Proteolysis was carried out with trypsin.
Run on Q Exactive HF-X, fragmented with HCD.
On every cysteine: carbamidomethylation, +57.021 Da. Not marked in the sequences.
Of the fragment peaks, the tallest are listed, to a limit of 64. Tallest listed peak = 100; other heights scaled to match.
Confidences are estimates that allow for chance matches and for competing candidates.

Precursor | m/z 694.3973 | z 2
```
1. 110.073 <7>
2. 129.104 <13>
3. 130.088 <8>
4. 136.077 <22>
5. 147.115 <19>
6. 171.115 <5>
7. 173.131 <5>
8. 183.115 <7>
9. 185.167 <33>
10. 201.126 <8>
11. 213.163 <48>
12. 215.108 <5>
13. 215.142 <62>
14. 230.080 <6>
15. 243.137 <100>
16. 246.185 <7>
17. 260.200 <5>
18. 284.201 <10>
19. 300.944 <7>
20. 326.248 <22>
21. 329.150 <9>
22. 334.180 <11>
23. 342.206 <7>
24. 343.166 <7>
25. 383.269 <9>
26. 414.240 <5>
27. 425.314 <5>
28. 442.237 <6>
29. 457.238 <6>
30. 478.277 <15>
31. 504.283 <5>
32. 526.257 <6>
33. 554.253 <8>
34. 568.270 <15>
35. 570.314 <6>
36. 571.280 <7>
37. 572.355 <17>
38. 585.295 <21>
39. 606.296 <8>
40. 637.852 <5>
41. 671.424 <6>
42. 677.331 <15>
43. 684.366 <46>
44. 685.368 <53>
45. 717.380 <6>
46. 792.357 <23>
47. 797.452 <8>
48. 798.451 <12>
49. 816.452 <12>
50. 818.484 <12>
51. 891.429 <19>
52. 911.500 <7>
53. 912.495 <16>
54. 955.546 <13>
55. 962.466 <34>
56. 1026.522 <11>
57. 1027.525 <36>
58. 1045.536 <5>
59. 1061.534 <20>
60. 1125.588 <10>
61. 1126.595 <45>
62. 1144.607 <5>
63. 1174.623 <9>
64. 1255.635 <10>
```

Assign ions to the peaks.
imm. H at 110.073; y1-H2O at 129.104; y1-NH3 at 130.088; imm. Y at 136.077; y1 at 147.115; b2 at 171.115; y2 at 260.200; b3 at 334.180; y8++ at 478.277; b5 at 570.314; y11++ at 637.852; b6 at 717.380; b7 at 816.452; y7 at 818.484; y8 at 955.546

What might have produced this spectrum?
IGYVHFVPNTLK, 0.99

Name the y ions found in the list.
y1, y2, y7, y8 and y11.